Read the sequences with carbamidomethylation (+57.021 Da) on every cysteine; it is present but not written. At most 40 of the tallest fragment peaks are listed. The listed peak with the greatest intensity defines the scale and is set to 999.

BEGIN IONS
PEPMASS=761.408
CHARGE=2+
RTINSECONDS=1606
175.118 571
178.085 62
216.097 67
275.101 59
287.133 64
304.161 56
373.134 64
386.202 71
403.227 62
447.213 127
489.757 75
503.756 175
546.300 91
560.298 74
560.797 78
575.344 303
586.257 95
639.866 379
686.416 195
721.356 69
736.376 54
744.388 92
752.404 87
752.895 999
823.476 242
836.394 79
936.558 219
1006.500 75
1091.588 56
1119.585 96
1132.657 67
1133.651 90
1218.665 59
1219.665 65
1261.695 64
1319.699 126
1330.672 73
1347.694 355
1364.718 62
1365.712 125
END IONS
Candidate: NEEGRIHGLIVER
Confidence: near certain
Mods: none
Chemical formula: C64H108N22O21
Precursor neutral mass: 1520.801 Da
Labelled peaks: 175.12 -> y_1, 216.10 -> a_2, 287.13 -> y_2-17, 304.16 -> y_2, 373.13 -> b_3, 386.20 -> y_3-17, 403.23 -> y_3, 447.21 -> b_8(2+), 503.76 -> b_9(2+), 560.30 -> b_10(2+), 560.80 -> b_10(2+) isotope, 575.34 -> y_10(2+), 586.26 -> b_5, 639.87 -> y_11(2+), 686.42 -> y_6, 752.40 -> prec-18(2+), 752.90 -> prec-17(2+), 823.48 -> y_7, 836.39 -> b_7, 936.56 -> y_8, 1006.50 -> b_9, 1091.59 -> a_10, 1119.59 -> b_10, 1132.66 -> y_10-17, 1133.65 -> y_10-17 isotope, 1218.67 -> b_11, 1219.67 -> b_11 isotope, 1261.70 -> y_11-17, 1319.70 -> a_12, 1330.67 -> b_12-17, 1347.69 -> b_12

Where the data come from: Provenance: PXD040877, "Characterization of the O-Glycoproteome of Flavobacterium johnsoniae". Derived from Flavobacterium johnsoniae UW101. The sample: strain: UW101; extract: SDS-PAGE gel bands, trypsin digest. The proteins underwent trypsin digestion. Source instrument: Orbitrap Fusion Lumos.